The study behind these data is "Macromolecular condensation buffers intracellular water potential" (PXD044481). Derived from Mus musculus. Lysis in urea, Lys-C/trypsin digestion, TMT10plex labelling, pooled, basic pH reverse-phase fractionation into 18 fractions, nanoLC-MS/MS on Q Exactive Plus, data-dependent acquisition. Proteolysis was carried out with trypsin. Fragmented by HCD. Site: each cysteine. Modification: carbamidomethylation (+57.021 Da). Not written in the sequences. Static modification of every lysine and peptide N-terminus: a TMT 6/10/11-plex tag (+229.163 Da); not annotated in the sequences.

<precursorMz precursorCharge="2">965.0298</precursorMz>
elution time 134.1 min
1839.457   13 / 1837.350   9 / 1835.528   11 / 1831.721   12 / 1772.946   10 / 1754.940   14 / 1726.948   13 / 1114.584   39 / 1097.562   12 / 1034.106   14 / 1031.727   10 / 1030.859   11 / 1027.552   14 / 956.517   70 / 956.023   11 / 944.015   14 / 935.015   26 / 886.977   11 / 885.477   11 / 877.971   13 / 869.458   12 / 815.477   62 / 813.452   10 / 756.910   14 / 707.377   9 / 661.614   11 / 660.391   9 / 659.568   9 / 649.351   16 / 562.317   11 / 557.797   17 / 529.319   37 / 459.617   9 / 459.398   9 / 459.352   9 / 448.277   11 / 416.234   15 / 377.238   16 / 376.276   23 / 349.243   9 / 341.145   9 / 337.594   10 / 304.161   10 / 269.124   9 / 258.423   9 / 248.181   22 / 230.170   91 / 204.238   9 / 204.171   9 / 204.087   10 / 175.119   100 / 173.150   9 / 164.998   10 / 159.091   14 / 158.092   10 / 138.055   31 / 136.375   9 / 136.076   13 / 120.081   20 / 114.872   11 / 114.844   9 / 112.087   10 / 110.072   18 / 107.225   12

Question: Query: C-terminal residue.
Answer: Arginine [R].

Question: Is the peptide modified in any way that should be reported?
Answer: The answer is no.

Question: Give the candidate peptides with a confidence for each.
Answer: FANSPRPDLWVLER (prob. 0.99)

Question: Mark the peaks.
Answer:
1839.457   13 [n/a] / 1837.350   9 [n/a] / 1835.528   11 [n/a] / 1831.721   12 [n/a] / 1772.946   10 [n/a] / 1754.940   14 [b13] / 1726.948   13 [a13] / 1114.584   39 [b8] / 1097.562   12 [b8-NH3] / 1034.106   14 [n/a] / 1031.727   10 [n/a] / 1030.859   11 [n/a] / 1027.552   14 [y8] / 956.517   70 [precursor-NH3++] / 956.023   11 [precursor-H2O++] / 944.015   14 [n/a] / 935.015   26 [n/a] / 886.977   11 [n/a] / 885.477   11 [b6-NH3] / 877.971   13 [b13++] / 869.458   12 [b13-NH3++] / 815.477   62 [y6] / 813.452   10 [b12++] / 756.910   14 [b11++] / 707.377   9 [b10++] / 661.614   11 [n/a] / 660.391   9 [n/a] / 659.568   9 [n/a] / 649.351   16 [b4] / 562.317   11 [b3] / 557.797   17 [b8++] / 529.319   37 [n/a] / 459.617   9 [n/a] / 459.398   9 [n/a] / 459.352   9 [n/a] / 448.277   11 [b2] / 416.234   15 [n/a] / 377.238   16 [b1] / 376.276   23 [n/a] / 349.243   9 [a1] / 341.145   9 [n/a] / 337.594   10 [n/a] / 304.161   10 [y2] / 269.124   9 [n/a] / 258.423   9 [n/a] / 248.181   22 [n/a] / 230.170   91 [intact tag] / 204.238   9 [n/a] / 204.171   9 [n/a] / 204.087   10 [n/a] / 175.119   100 [y1] / 173.150   9 [n/a] / 164.998   10 [n/a] / 159.091   14 [imm W] / 158.092   10 [y1-NH3] / 138.055   31 [n/a] / 136.375   9 [n/a] / 136.076   13 [n/a] / 120.081   20 [imm F] / 114.872   11 [n/a] / 114.844   9 [n/a] / 112.087   10 [imm R-NH3] / 110.072   18 [n/a] / 107.225   12 [n/a]

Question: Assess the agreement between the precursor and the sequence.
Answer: Calculated m/z: 965.0308; error: -1.1 ppm.

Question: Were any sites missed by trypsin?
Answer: Count: 0.